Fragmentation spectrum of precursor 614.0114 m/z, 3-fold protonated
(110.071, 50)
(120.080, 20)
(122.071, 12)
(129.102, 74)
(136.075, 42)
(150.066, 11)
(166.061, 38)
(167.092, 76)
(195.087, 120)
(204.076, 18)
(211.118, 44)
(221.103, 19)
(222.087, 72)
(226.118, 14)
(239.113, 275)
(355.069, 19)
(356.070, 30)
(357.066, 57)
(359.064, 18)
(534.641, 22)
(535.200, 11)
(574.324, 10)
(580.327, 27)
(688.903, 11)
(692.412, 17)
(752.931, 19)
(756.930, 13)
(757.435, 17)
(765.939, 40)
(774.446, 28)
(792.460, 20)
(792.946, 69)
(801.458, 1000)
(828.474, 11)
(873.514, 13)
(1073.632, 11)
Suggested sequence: THPQFRSIVSALKREA 0.90
Modified residues: none
Formula: C81H134N26O23
Intensity explained: 70%
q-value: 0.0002
From protein: Complement C5 (C5, P01031)
Protein positions: 1201-1216
Observed mass: 1839.012 Da
Order taken from the database: F5-R6, S7-I8, S10-A16
Labelled peaks: y7 at 774.45 | y8 +V at 873.51 | y10 +SI at 1073.63 | y12²⁺ +FR at 688.90 | y13²⁺ +Q at 752.93 | y14²⁺ +P at 801.46 | y14³⁺ at 534.64 | y15³⁺ +H at 580.33 | b2 +TH at 239.11 | y14-H2O²⁺ at 792.46 | y14-NH3²⁺ at 792.95 | b2-H2O at 221.10 | a2 at 211.12 | internal PQ at 226.12 | imm(H) at 110.07 | imm(F) at 120.08

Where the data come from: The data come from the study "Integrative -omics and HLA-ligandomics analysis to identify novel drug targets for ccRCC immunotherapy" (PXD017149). In terms of species, the sample is from Homo sapiens. HLA ligandomics of clear cell renal cell carcinoma tumors, paired non-tumor kidney tissue and benign tissues was used to find tumor-exclusive HLA-presented peptides. These were intersected with ccRCC-enriched pathway genes from transcriptomics to propose immunotherapy targets. The sample: material: tumor tissue; clinical group: clear cell renal cell carcinoma; extract: HLA class II peptides (Tü39 and L243 immunoprecipitation). Keep in mind that nobody digested this sample with a protease before measuring it. Mass spectrometer LTQ Orbitrap, fragmentation HCD.